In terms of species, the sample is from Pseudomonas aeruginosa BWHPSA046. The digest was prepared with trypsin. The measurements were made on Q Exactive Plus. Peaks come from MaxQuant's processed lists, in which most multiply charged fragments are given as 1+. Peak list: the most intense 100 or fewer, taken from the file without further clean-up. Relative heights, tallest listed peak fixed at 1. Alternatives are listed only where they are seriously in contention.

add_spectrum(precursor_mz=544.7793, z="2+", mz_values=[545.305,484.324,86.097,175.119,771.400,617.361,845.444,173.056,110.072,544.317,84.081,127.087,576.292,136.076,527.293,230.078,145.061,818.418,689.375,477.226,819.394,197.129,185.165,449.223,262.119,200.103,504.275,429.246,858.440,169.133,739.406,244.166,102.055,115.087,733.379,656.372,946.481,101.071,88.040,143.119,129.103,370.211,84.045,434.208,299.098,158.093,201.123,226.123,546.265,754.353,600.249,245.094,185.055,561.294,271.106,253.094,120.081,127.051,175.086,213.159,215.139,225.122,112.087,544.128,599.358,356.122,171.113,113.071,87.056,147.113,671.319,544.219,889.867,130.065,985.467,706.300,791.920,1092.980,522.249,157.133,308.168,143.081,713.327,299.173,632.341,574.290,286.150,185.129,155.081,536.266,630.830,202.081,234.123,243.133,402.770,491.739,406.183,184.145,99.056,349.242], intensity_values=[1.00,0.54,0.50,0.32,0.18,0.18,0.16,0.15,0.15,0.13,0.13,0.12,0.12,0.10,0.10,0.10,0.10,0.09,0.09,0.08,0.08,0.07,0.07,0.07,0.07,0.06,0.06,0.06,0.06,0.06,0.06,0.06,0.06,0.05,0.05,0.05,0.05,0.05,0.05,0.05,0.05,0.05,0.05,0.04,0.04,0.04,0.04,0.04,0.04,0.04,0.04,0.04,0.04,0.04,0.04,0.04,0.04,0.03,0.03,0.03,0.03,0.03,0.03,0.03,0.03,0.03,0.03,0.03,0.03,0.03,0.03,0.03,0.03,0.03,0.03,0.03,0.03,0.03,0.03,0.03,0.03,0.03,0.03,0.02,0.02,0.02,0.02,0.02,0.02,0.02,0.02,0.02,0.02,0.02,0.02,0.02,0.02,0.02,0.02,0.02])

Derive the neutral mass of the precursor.
Take the m/z, subtract 1.00728, multiply what remains by 2, and you get 1087.544 Da.

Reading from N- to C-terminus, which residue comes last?
Arginine (R)

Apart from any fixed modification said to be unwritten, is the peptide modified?
Yes. What should be reported: carbamidomethylation on C10.

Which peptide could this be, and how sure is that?
AAGAELVAAC(+57.02)R - 99%

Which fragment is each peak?
Imm-E-18	84.045
Imm-L/I	86.097
Imm-E	102.055
Imm-R-17	112.087
a2	115.087
b2	143.081
y1-17	158.093
y1	175.119
b3	200.103
y3	406.183
y4	477.226
precursor-17^2	536.266
y5	576.292
y6	689.375
y7	818.418
y9	946.481